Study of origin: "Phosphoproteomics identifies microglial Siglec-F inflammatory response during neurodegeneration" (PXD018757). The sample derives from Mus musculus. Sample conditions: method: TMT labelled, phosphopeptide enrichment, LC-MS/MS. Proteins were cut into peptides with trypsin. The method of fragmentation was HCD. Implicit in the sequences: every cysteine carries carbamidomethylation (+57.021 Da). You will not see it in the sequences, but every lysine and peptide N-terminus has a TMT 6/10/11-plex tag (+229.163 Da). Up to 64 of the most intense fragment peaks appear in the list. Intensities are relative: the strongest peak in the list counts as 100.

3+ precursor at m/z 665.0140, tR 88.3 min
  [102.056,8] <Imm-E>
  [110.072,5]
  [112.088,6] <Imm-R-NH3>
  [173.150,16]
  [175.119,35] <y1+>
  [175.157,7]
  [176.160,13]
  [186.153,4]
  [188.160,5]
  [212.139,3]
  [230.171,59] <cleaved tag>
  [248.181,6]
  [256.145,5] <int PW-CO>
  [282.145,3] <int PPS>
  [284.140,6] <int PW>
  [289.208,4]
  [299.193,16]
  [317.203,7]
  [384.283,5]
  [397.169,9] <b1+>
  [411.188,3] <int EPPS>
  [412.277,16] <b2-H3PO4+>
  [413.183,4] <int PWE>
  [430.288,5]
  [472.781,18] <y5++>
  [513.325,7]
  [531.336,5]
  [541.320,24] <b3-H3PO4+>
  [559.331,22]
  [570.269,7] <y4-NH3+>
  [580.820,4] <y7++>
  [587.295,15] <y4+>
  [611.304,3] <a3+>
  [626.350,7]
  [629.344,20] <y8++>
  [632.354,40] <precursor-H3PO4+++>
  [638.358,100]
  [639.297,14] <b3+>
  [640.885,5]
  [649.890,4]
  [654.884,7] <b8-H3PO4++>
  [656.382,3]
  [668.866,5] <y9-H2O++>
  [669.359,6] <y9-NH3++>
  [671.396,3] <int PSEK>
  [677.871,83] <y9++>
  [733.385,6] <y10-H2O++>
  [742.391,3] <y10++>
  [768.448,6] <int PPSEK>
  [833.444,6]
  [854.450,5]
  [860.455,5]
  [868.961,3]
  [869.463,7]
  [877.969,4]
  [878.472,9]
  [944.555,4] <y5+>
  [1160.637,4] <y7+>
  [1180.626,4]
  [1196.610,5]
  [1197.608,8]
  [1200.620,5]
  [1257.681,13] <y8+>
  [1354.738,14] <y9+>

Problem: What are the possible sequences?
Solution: S[Phospho]LEPPSEKPWER, 99%

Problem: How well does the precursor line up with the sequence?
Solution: Referenced to the computed m/z of 665.0114, the error is +3.9 ppm.